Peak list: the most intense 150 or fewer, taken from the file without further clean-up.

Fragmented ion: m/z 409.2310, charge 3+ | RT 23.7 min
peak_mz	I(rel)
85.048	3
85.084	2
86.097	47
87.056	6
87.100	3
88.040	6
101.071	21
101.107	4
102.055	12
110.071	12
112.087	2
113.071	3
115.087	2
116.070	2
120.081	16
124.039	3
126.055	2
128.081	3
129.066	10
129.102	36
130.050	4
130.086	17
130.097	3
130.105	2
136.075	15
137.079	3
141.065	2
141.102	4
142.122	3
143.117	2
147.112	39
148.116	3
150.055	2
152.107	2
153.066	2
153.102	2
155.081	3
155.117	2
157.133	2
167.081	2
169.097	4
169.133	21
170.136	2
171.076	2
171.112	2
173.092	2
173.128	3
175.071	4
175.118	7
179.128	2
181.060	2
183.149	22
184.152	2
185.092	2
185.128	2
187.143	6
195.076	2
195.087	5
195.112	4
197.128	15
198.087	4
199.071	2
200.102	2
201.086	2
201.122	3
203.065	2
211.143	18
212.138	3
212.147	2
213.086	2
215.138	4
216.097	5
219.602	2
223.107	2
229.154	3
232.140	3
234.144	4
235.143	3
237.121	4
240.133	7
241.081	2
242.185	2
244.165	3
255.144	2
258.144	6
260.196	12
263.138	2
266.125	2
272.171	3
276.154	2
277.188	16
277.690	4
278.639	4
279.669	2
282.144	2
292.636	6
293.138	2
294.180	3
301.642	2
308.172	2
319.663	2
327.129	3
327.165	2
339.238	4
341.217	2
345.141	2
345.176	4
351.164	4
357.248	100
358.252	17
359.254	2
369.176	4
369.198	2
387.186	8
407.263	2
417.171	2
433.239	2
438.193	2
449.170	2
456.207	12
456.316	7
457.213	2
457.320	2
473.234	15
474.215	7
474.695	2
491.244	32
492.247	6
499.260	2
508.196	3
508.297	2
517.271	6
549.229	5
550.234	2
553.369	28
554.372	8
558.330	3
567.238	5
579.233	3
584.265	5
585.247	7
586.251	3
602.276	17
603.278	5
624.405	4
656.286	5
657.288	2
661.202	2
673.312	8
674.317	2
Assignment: KEESQAPVPLK
Confidence: almost certain, 99%
Modifications: none
Elemental formula: C54H92N14O18
Monoisotopic mass: 1224.6714 Da
Share of listed intensity explained: 65%
Backbone bonds with an ion: 9 of 10
Species: Sparus aurata
Neutral mass: 1224.671 Da
Identified fragments:
86.097  imm. L/I
87.100  imm. L/I isotope
101.071  imm. Q
101.107  a1+
102.055  imm. E
129.102  y1-H2O+
130.086  y1-NH3+
141.102  AP-CO internal
147.112  y1+
148.116  y1+ isotope
169.097  AP internal
169.133  PV-CO internal
170.136  PV-CO internal isotope
179.128  y3++
183.149  PL-CO internal
184.152  PL-CO internal isotope
185.092  b3-H2O++
197.128  PV internal
198.087  SQ-H2O internal
200.102  QA internal
211.143  PL internal
212.147  PL internal isotope
216.097  SQ internal
240.133  b2-H2O+
242.185  y2-H2O+
258.144  b2+
260.196  y2+
277.188  y5++
277.690  y5++ isotope
292.636  b5-H2O++
293.138  b5-H2O++ isotope
294.180  PVP internal
301.642  b5++
327.129  ESQ-H2O internal
339.238  y3-H2O+
345.141  ESQ internal
357.248  y3+
358.252  y3+ isotope
359.254  y3+ 2nd isotope
369.176  b3-H2O+
387.186  b3+
407.263  PVPL internal
456.207  b4-H2O+
456.316  y4+
457.213  b4-H2O+ isotope
457.320  y4+ isotope
474.215  b4+
553.369  y5+
554.372  y5+ isotope
584.265  b5-H2O+
585.247  b5-NH3+
586.251  b5-NH3+ isotope
602.276  b5+
603.278  b5+ isotope
624.405  y6+
656.286  b6-NH3+
657.288  b6-NH3+ isotope
673.312  b6+
674.317  b6+ isotope

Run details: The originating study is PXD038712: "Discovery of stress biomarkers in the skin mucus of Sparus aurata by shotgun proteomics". The sample was sourced from Sparus aurata. Experimental condition: material: skin mucus; treatment: hypoxia. The protease here was trypsin. Instrument of acquisition: Q Exactive.